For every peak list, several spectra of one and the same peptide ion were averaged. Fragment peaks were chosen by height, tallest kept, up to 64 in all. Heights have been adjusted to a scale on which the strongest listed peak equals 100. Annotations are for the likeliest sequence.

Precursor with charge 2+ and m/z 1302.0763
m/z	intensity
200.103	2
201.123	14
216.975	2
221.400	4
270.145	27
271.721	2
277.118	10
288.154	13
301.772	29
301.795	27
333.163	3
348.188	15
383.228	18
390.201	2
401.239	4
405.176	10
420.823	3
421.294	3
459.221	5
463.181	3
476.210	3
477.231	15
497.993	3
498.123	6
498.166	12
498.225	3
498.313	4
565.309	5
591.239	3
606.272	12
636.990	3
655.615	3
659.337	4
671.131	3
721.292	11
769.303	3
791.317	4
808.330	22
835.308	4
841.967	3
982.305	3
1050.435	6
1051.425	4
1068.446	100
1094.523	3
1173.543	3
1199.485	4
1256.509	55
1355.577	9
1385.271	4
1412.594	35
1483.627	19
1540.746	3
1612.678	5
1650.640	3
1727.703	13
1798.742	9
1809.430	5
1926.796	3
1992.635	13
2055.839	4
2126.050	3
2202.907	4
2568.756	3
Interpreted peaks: 348.188 y(3), 477.231 y(4), 606.272 y(5), 721.292 y(6), 808.330 y(7), 1068.446 y(9), 1199.485 y(10), 1256.509 y(11), 1355.577 y(12), 1412.594 y(13), 1483.627 y(14), 1612.678 y(15), 1727.703 y(16), 1798.742 y(17), 1926.796 y(18), 2055.839 y(19), 2202.907 y(20), 201.123 b(2), 288.154 b(3), 401.239 b(4), 459.221 y(4)-H2O, 1050.435 y(9)-H2O, 1051.425 y(9)-NH3, 270.145 b(3)-H2O, 383.228 b(4)-H2O, 659.337 b(6)-H2O, 1173.543 b(11)-H2O, 200.103 int QA, 277.118 int FE, 390.201 int IFE, 405.176 int FEQ, 463.181 int PYSD, 476.210 int FEQA
Interpretation: SISIFEQADEAGVGMPYSDEENSK
Chance of being right: 99%
Mods: none; Monoisotopic mass: 2602.1381 Da; Explained intensity: 73%; Backbone bonds with an ion: 19 of 23; Source protein: Uncharacterized protein YdhS (ydhS, P77148); Position in protein: 28-51

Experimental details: organism=Escherichia coli. Peptides were fragmented with HCD.